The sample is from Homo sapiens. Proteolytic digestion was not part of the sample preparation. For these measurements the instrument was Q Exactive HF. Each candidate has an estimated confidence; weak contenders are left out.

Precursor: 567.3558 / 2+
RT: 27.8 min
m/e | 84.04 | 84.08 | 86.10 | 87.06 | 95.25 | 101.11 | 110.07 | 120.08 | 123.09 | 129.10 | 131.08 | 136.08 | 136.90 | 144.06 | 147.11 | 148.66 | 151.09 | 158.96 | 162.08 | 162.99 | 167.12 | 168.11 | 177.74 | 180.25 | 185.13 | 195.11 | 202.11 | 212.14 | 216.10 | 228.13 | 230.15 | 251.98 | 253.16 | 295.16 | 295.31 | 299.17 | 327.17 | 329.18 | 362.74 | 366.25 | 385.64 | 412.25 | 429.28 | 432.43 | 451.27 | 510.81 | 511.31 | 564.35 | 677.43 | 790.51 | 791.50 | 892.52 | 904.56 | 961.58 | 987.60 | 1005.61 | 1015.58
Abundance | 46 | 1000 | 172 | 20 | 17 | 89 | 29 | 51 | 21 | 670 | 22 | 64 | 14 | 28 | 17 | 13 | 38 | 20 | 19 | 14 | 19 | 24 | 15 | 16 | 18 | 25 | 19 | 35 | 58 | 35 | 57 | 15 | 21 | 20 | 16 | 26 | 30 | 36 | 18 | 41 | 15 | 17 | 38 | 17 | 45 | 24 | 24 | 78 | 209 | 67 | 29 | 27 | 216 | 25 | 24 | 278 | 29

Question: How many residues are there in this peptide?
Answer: 9 residues long.

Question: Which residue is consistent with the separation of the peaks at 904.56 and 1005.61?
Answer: Gap of 101.05 observed, consistent with residue mass 101.05 for threonine (T).

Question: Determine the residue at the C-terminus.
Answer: Leucine or isoleucine, L/I.

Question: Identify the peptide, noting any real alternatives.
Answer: KTNILLRYL
Confidence: 99%

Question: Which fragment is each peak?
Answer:
- 84.08: Imm-K-NH3
- 86.10: Imm-L/I
- 87.06: Imm-N
- 101.11: a1
- 136.08: Imm-Y
- 212.14: b2-H2O
- 230.15: b2
- 295.16: y2
- 327.17: b3-NH3
- 329.18: int. TNI
- 451.27: y3
- 564.35: y4
- 677.43: y5
- 790.51: y6
- 791.50: y6 iso1
- 904.56: y7
- 987.60: y8-H2O
- 1005.61: y8

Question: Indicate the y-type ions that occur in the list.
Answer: y2, y3, y4, y5, y6, y7 and y8.

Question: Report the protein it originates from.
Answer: DET1- and DDB1-associated protein 1 (DDA1, Q9BW61), residues 51 to 59.

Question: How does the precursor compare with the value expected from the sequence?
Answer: Calculation gives m/z 567.3557, hence an error of +0.2 ppm.

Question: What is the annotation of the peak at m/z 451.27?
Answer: m/z: 451.27 | Ion: y3 | Description: the last 3 residues (RYL), charge 1+